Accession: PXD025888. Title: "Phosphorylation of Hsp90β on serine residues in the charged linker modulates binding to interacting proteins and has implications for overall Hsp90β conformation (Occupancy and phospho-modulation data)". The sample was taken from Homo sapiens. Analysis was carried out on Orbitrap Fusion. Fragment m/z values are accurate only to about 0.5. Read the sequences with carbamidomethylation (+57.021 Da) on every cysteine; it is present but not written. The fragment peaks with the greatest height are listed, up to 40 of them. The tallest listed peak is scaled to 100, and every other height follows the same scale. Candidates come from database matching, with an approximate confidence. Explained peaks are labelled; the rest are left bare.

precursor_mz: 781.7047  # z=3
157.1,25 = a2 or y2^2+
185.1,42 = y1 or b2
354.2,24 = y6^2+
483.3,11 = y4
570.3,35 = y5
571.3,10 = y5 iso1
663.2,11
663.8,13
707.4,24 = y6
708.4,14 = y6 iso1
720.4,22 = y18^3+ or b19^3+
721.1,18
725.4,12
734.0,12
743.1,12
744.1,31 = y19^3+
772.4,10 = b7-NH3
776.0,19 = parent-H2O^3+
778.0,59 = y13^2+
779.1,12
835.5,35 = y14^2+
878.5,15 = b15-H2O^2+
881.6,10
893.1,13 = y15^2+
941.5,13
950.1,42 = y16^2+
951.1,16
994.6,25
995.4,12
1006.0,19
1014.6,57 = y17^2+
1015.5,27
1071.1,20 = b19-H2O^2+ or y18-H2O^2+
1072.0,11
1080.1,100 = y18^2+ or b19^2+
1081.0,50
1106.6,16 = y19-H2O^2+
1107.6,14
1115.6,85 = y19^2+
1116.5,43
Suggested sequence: IAMENDDGR(+10)TEEEK(+8)HSAVQR(+10)
Confidence in the match: 99%
Competing matches: -
Molecular formula: C74[13C]18H151N21[15N]10O37S | Precursor error: +0.3 ppm | Explained intensity: 68% | Bond coverage: 9 of 19 | From protein: Ataxin-2-like protein (ATXN2L, Q8WWM7) | Organism: Homo sapiens